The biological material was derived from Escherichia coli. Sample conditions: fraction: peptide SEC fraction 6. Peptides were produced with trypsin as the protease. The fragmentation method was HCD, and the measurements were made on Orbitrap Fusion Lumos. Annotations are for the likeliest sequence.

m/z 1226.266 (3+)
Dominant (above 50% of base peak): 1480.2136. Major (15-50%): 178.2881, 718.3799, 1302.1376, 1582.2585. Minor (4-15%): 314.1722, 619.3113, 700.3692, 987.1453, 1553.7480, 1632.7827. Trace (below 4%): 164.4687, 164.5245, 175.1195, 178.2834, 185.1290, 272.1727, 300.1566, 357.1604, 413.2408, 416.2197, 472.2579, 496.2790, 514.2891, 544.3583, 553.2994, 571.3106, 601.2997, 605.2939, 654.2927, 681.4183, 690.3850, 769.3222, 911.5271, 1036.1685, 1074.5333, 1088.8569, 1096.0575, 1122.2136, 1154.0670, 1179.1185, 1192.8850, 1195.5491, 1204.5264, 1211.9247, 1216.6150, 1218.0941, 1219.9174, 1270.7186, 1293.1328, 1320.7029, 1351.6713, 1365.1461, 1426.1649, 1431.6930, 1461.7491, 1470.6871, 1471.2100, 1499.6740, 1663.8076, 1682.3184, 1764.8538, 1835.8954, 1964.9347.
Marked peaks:
175.1195 y1
544.3583 y5
681.4183 y6
911.5271 y8
1461.7491 y13
1663.8076 y15
1764.8538 y16
1835.8954 y17
1964.9347 y18
1096.0575 y20++
1218.0941 y22++
1302.1376 y24++
1351.6713 y25++
1431.6930 y26++
1480.2136 y27++
1553.7480 y28++
1582.2585 y29++
1632.7827 y30++
1682.3184 y31++
185.1290 b2
314.1722 b3
413.2408 b4
514.2891 b5
571.3106 b6
718.3799 b7
1074.5333 b10
1293.1328 y24-H2O++
1471.2100 y27-H2O++
496.2790 b5-H2O
553.2994 b6-H2O
700.3692 b7-H2O
690.3850 a7
300.1566 internal AEV
357.1604 internal PC[Carbamidomethyl]V
654.2927 internal PC[Carbamidomethyl]VPAE
What it could be:
1. LAEVTGFPC[Carbamidomethyl]VPAEDLIEATSDC[Carbamidomethyl]GAYVMVHGALKR (confident)
Modified residues: carbamidomethylation on C9 and carbamidomethylation on C22
Formula: C160H254N42O51S3
Bonds covered: 20 of 33
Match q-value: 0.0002
From protein: Aspartate ammonia-lyase (aspA, Q8XDS0)
Protein positions: 253-286
Measured neutral mass: 3675.776 Da